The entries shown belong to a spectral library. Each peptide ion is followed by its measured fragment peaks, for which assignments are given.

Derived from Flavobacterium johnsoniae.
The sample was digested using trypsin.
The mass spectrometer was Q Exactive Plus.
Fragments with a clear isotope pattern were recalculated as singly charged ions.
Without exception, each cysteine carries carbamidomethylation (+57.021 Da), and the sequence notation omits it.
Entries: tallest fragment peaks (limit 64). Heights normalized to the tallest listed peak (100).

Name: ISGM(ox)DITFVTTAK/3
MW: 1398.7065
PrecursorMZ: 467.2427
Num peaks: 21
97.75 21
112.35 16
114.62 14
119.37 19
120.08 100 immonium F
129.10 27 y1-18
136.08 43
147.11 48 y1
175.32 16
218.15 39 y2
221.13 23
292.86 16
338.04 18
363.37 17
405.18 18 b4
420.24 44 y4
519.31 36 y5
520.21 28 b5
666.38 44 y6
767.42 21 y7
801.27 19
ID confidence: confident, 99%

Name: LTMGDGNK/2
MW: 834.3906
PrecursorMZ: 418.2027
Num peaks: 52
70.07 3
70.36 2
71.09 20
74.06 4 immonium T
84.04 1
84.08 8 immonium K-17
85.10 13
86.10 100 immonium L/I
104.05 18 immonium M
110.07 1
125.11 3
129.10 20 y1-18
130.09 4 y1-17
136.08 3
142.12 17
147.11 6 y1
149.02 25
152.11 8
157.10 3
159.08 1
167.03 2
169.13 6
175.12 1
187.14 38 a2
197.13 6 b2-18
205.10 5 int TM-28
215.14 19 b2
226.12 2
233.09 1 int TM
244.13 2 y2-17
261.15 5 y2
283.14 2
301.15 2 y3-17
304.10 1
311.14 2 y6(2+)
318.18 19 y3
344.12 3 int GDGN
345.10 3
346.97 3
355.30 2
409.20 1 precursor-18(2+)
410.69 1
433.20 4 y4
475.16 2
476.15 1
490.23 30 y5
586.23 1
603.25 2 y6-18
621.26 48 y6
687.27 1
722.31 30 y7
732.30 3
ID confidence: confident, 99%